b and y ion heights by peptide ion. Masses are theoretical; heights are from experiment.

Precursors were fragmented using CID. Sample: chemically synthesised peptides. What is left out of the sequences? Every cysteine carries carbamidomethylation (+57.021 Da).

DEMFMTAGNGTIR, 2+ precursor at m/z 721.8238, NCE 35
245.077(10) <b2>
288.203(7) <y2>
309.172(1) <y6++>
376.117(21) <b3>
389.251(7) <y3>
395.214(1) <y8++>
446.272(21) <y4>
523.186(25) <b4>
534.269(4) <y10++>
560.315(20) <y5>
599.789(14) <y11++>
617.337(100) <y6>
654.226(33) <b5>
664.310(2) <y12++>
688.374(51) <y7>
755.274(20) <b6>
789.421(77) <y8>
826.311(38) <b7>
883.332(11) <b8>
920.462(56) <y9>
997.375(9) <b9>
1054.397(8) <b10>
1067.530(25) <y10>
1155.445(6) <b11>
1198.571(3) <y11>
1268.529(6) <b12>

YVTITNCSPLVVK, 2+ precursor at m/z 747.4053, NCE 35
246.181(9) <y2>
263.139(6) <b2>
345.250(6) <y3>
364.187(11) <b3>
401.728(2) <y7++>
458.334(4) <y4>
477.271(8) <b4>
509.273(12) <y9++>
555.386(21) <y5>
578.318(7) <b5>
616.339(67) <y11++>
642.419(29) <y6>
665.874(12) <y12++>
692.361(6) <b6>
802.449(17) <y7>
852.392(9) <b7>
916.492(39) <y8>
939.424(5) <b8>
1017.540(100) <y9>
1036.477(1) <b9>
1130.624(21) <y10>
1149.561(6) <b10>
1231.672(41) <y11>
1248.629(25) <b11>
1330.740(6) <y12>
1347.698(18) <b12>

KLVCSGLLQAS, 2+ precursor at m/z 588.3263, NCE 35
177.087(3) <y2>
242.186(4) <b2>
294.662(1) <b5++>
305.146(6) <y3>
323.173(2) <b6++>
341.255(10) <b3>
379.715(1) <b7++>
418.230(7) <y4>
436.257(5) <b8++>
500.286(23) <b9++>
501.285(10) <b4>
531.314(2) <y5>
535.805(100) <b10++>
588.317(1) <b5>
588.335(1) <y6>
645.339(1) <b6>
675.367(4) <y7>
758.423(17) <b7>
835.398(13) <y8>
871.507(28) <b8>
934.466(2) <y9>
999.566(31) <b9>
1047.550(1) <y10>
1070.603(2) <b10>

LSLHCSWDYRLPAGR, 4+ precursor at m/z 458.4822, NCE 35
152.092(1) <y3++>
175.119(1) <y1>
200.619(1) <y4++>
201.123(4) <b2>
226.137(1) <b4++>
232.140(1) <y2>
257.161(1) <y5++>
278.164(1) <y7+++>
303.178(1) <y3>
306.152(1) <b5++>
314.207(1) <b3>
316.507(1) <y8+++>
349.668(1) <b6++>
378.533(2) <y9+++>
400.230(2) <y4>
407.544(1) <y10+++>
416.743(70) <y7++>
440.205(3) <b10+++>
442.708(5) <b7++>
451.266(1) <b4>
474.257(26) <y8++>
477.899(1) <b11+++>
506.574(8) <y12+++>
510.250(1) <b12+++>
513.314(1) <y5>
552.937(1) <b14+++>
567.296(7) <y9++>
573.279(100) <y14+++>
610.812(3) <y10++>
611.297(3) <b5>
659.803(1) <b10++>
669.415(1) <y6>
690.828(6) <y11++>
698.329(1) <b6>
716.346(1) <b11++>
759.357(1) <y12++>
800.390(1) <b13++>
832.479(1) <y7>
884.408(1) <b7>
999.435(1) <b8>

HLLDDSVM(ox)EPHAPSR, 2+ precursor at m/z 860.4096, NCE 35
251.150(9) <b2>
359.204(51) <y3>
364.234(6) <b3>
397.201(3) <y7++>
430.241(18) <y4>
464.216(4) <b8++>
479.261(15) <b4>
528.737(1) <b9++>
563.769(6) <y10++>
567.300(2) <y5>
594.288(41) <b5>
621.283(1) <y11++>
645.793(5) <b11++>
664.353(100) <y6>
678.796(1) <y12++>
681.311(13) <b12++>
681.320(13) <b6>
735.338(16) <y13++>
773.354(11) <b14++>
780.389(36) <b7>
791.880(25) <y14++>
793.395(22) <y7>
927.424(9) <b8>
940.431(16) <y8>
1039.499(12) <y9>
1056.467(44) <b9>
1126.531(60) <y10>
1153.519(3) <b10>
1241.558(34) <y11>
1290.578(13) <b11>
1356.585(29) <y12>
1361.615(64) <b12>
1458.668(3) <b13>
1469.669(57) <y13>
1582.753(5) <y14>

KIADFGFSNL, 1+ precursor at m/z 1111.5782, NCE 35
333.177(3) <y3>
428.250(21) <b4>
480.245(6) <y4>
537.267(11) <y5>
575.319(30) <b5>
632.340(22) <b6>
684.335(46) <y6>
779.409(93) <b7>
799.362(10) <y7>
866.441(81) <b8>
870.399(11) <y8>
980.484(100) <b9>
983.483(11) <y9>

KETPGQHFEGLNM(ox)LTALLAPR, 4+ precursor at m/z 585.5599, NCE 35
172.108(1) <y3++>
175.119(3) <y1>
180.100(1) <b3++>
228.626(1) <b4++>
228.650(1) <y4++>
257.137(1) <b5++>
258.145(1) <b2>
260.133(1) <b7+++>
272.172(14) <y2>
285.192(7) <y5++>
309.156(1) <b8+++>
320.711(4) <y6++>
321.166(4) <b6++>
343.209(72) <y3>
352.170(1) <b9+++>
359.193(2) <b3>
371.177(5) <b10+++>
371.235(5) <y7++>
389.696(3) <b7++>
408.872(1) <b11+++>
427.777(3) <y8++>
446.886(2) <b12+++>
456.245(100) <b4>
456.293(100) <y4>
463.230(4) <b8++>
495.898(67) <b13+++>
501.294(2) <y9++>
513.267(4) <b5>
527.751(9) <b9++>
533.593(25) <b14+++>
556.262(8) <b10++>
558.316(12) <y10++>
566.971(70) <y15+++>
567.275(70) <b15+++>
569.377(60) <y5>
590.954(9) <b16+++>
612.804(6) <b11++>
614.858(3) <y11++>
640.414(43) <y6>
641.325(16) <b6>
643.368(3) <y12++>
666.344(100) <b18+++>
669.826(11) <b12++>
690.023(19) <b19+++>
694.698(3) <y19+++>
707.890(2) <y13++>
722.373(2) <b20+++>
741.462(27) <y7>
743.343(57) <b13++>
778.384(4) <b7>
781.424(2) <y14++>
799.885(17) <b14++>
850.409(20) <b15++>
854.546(4) <y8>
885.928(89) <b16++>
925.453(1) <b8>
942.470(53) <b17++>
942.493(53) <y17++>
991.020(1) <y18++>
999.012(2) <b18++>
1001.581(1) <y9>
1034.530(1) <b19++>
1041.544(2) <y19++>
1054.495(1) <b9>
1083.057(1) <b20++>
1115.624(1) <y10>
1224.601(1) <b11>

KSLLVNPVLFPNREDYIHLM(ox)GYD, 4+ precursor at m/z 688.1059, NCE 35
216.134(1) <b2>
221.655(1) <b4++>
271.189(1) <b5++>
297.108(1) <y2>
328.211(2) <b6++>
329.218(1) <b3>
354.130(1) <y3>
376.158(1) <y6++>
376.737(11) <b7++>
426.271(20) <b8++>
432.700(1) <y7++>
442.302(3) <b4>
476.547(1) <y11+++>
493.633(1) <b13+++>
501.165(1) <y4>
514.561(1) <y12+++>
536.647(1) <b14+++>
541.371(9) <b5>
546.912(3) <y13+++>
571.745(2) <y9++>
595.935(6) <y14+++>
604.874(1) <b11++>
614.249(1) <y5>
629.344(1) <b16+++>
633.630(3) <y15+++>
636.266(1) <y10++>
655.414(37) <b6>
661.895(1) <b12++>
667.039(1) <b17+++>
714.317(1) <y11++>
737.018(5) <y18+++>
739.946(4) <b13++>
750.420(1) <b19+++>
751.308(2) <y6>
752.466(3) <b7>
770.040(1) <y19+++>
804.467(1) <b14++>
807.735(1) <y20+++>
819.865(60) <y13++>
845.430(1) <y21+++>
851.535(12) <b8>
861.981(2) <b15++>
864.392(4) <y7>
893.399(71) <y14++>
943.512(2) <b16++>
949.941(100) <y15++>
964.619(6) <b9>
999.475(2) <y16++>
1027.455(1) <y8>
1048.001(5) <y17++>
1068.584(1) <b18++>
1105.023(1) <y18++>
1111.687(1) <b10>
1125.126(1) <b19++>
1142.482(1) <y9>
1154.557(1) <y19++>
1198.643(1) <b20++>
1208.740(1) <b11>
1211.099(1) <y20++>
1227.154(1) <b21++>
1267.641(1) <y21++>
1271.525(1) <y10>
1311.157(1) <y22++>
1427.626(1) <y11>
1541.669(1) <y12>
1638.722(1) <y13>

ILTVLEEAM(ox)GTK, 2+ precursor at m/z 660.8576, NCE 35
227.175(5) <b2>
248.160(1) <y2>
305.182(9) <y3>
326.652(1) <y6++>
328.223(4) <b3>
391.173(1) <y7++>
427.292(7) <b4>
447.715(1) <y8++>
452.217(9) <y4>
497.250(1) <y9++>
523.254(11) <y5>
540.376(10) <b5>
547.774(9) <y10++>
604.316(2) <y11++>
652.297(100) <y6>
669.418(1) <b6>
781.340(33) <y7>
798.461(4) <b7>
869.498(5) <b8>
894.424(30) <y8>
993.492(9) <y9>
1016.533(12) <b9>
1073.555(2) <b10>
1094.540(28) <y10>
1174.602(21) <b11>
1207.624(1) <y11>

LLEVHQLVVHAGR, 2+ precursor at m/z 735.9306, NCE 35
227.175(7) <b2>
232.140(5) <y2>
303.178(13) <y3>
356.218(18) <b3>
376.232(1) <y7++>
417.248(1) <b7++>
440.236(63) <y4>
440.262(63) <y8++>
455.286(6) <b4>
508.791(37) <y9++>
516.316(1) <b9++>
539.305(73) <y5>
558.325(34) <y10++>
584.846(2) <b10++>
592.345(33) <b5>
620.364(2) <b11++>
622.847(30) <y11++>
638.373(60) <y6>
679.389(23) <y12++>
720.404(38) <b6>
751.457(83) <y7>
833.488(33) <b7>
879.516(100) <y8>
932.556(43) <b8>
1016.575(93) <y9>
1031.625(34) <b9>
1115.643(10) <y10>
1168.684(13) <b10>
1239.721(9) <b11>
1244.686(9) <y11>
1296.742(4) <b12>
1357.770(1) <y12>

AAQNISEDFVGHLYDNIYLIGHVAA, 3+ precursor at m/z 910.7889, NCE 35
260.160(1) <y3>
271.140(4) <b3>
284.166(1) <y6++>
385.183(8) <b4>
397.219(2) <y4>
422.240(1) <y8++>
454.241(20) <y5>
498.267(39) <b5>
567.325(17) <y6>
585.299(9) <b6>
593.317(3) <y11++>
635.297(4) <b12++>
680.409(25) <y7>
691.839(9) <b13++>
714.342(7) <b7>
731.390(6) <y13++>
799.920(8) <y14++>
828.431(30) <y15++>
829.369(10) <b8>
830.884(13) <b15++>
843.472(96) <y8>
887.905(16) <b16++>
944.447(42) <b17++>
956.556(10) <y9>
1025.979(10) <b18++>
1070.599(13) <y10>
1073.534(100) <y19++>
1075.505(15) <b10>
1082.521(17) <b19++>
1132.527(2) <b11>
1139.063(32) <b20++>
1236.103(7) <b22++>
1269.586(1) <b12>
1321.156(3) <b24++>
1330.161(1) <y24++>
1348.690(6) <y12>
1382.670(3) <b13>
1461.774(3) <y13>
1598.833(1) <y14>
1660.760(1) <b15>

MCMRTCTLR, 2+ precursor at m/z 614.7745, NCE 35
175.119(16) <y1>
275.144(19) <y4++>
288.203(19) <y2>
290.114(2) <b4++>
292.078(34) <b2>
340.637(6) <b5++>
389.251(13) <y3>
420.653(3) <b6++>
423.119(13) <b3>
469.239(62) <y7++>
471.177(7) <b7++>
527.719(14) <b8++>
549.254(30) <y8++>
549.281(30) <y4>
579.220(38) <b4>
650.329(75) <y5>
680.268(12) <b5>
806.430(8) <y6>
840.298(15) <b6>
937.471(5) <y7>
941.346(37) <b7>
1054.430(100) <b8>
1097.501(2) <y8>